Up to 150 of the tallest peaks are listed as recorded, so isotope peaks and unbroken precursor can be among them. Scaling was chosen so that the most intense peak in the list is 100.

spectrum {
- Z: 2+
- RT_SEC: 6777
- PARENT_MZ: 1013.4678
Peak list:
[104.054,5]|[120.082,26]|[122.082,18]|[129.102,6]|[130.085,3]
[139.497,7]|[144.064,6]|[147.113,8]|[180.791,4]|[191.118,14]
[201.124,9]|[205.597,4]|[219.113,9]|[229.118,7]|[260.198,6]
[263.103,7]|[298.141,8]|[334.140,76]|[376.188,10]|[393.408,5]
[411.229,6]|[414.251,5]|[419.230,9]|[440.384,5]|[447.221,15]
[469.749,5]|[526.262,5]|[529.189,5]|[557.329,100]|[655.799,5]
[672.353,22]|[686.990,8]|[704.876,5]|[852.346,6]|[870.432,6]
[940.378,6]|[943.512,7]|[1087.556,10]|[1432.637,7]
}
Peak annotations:
- 147.113: y1
- 260.198: y2
- 557.329: y5
- 672.353: y6
- 943.512: y9
- 1087.556: y11
- 1432.637: y14
- 219.113: b2
- 334.140: b3
- 447.221: b4
- 129.102: y1-H2O
- 130.085: y1-NH3
- 191.118: a2
- 419.230: a4
- 201.124: int DL-CO
- 229.118: int DL
- 263.103: int FD
- 298.141: int PAE
- 376.188: int FDL
- 120.082: imm(F)
Best match: AFDLFDDDGSGTIDPAELK
Assignment confidence: 99%
Alternative assignments: none
Modified residues: none; Matched intensity: 76%; Bonds covered: 10 of 18; Order taken from the database: A1-F2, G9-S10, G11-I13, P15-E17

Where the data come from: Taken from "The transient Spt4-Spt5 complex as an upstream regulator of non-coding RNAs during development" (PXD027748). Taxon: Paramecium tetraurelia. The sample: material: whole-cell extract; time: beginning of sexual cycle (meiosis); medium: WGP medium, then starved; extract: anti-FLAG immunoprecipitate. Digest: trypsin. Instrument of acquisition: Q Exactive.